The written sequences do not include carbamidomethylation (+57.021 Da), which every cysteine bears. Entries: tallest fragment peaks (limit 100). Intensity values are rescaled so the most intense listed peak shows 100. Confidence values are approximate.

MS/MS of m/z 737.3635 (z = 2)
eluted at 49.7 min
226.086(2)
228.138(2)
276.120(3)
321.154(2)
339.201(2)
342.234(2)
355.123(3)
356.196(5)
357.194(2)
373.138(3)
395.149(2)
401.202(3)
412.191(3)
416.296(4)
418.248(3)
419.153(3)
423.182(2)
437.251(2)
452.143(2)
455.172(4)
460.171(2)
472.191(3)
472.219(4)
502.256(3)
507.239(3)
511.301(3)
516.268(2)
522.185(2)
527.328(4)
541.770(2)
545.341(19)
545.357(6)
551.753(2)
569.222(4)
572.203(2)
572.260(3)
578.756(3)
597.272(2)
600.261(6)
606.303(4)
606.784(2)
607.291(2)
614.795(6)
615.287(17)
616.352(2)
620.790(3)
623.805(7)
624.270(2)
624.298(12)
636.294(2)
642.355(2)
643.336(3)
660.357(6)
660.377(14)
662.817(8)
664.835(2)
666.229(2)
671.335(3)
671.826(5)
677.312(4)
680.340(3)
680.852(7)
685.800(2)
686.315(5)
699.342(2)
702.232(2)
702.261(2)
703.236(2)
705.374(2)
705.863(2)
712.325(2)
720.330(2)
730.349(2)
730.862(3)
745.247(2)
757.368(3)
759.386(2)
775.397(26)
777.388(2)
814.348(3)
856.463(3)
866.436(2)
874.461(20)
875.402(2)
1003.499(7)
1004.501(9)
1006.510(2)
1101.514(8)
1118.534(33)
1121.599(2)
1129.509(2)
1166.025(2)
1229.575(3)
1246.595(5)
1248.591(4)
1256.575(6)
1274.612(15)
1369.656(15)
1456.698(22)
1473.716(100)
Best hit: NLQDEVDDERLK
Confidence in the match: very strong, 99%
Theoretical neutral mass: 1472.7107 Da; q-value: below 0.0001; Protein's organism: Schizosaccharomyces pombe; Neutral mass: 1472.712 Da; Order taken from the database: R10-K12
Peaks accounted for: 1473.716 -> prec | 1118.534 -> y9 | 775.397 -> y6 | 874.461 -> y7 | 545.341 -> y4 | 615.287 -> y10-NH3++ | 660.377 -> y5 | 1101.514 -> y9-NH3 | 623.805 -> y10++ | 1003.499 -> y8 | 600.261 -> b5 | 614.795 -> y10-H2O++ | 356.196 -> b3 | 1246.595 -> y10 | 671.826 -> y11-NH3++ | 416.296 -> y3 | 527.328 -> y4-H2O | 643.336 -> y5-NH3 | 502.256 -> y8++ | 680.340 -> y11++ | 671.335 -> y11-H2O++ | 856.463 -> y7-H2O | 355.123 -> int QDE-H2O | 814.348 -> b7 | 1229.575 -> y10-NH3 | 373.138 -> int QDE | 699.342 -> b6 | 642.355 -> y5-H2O | 228.138 -> b2

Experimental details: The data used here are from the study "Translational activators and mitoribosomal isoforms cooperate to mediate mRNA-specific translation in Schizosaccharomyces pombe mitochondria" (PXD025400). Sample species: Schizosaccharomyces pombe 927. Experimental condition: material: mitochondria; extract: anti-cMyc immunoprecipitate. Digestion was done with trypsin. Acquisition instrument: timsTOF Pro.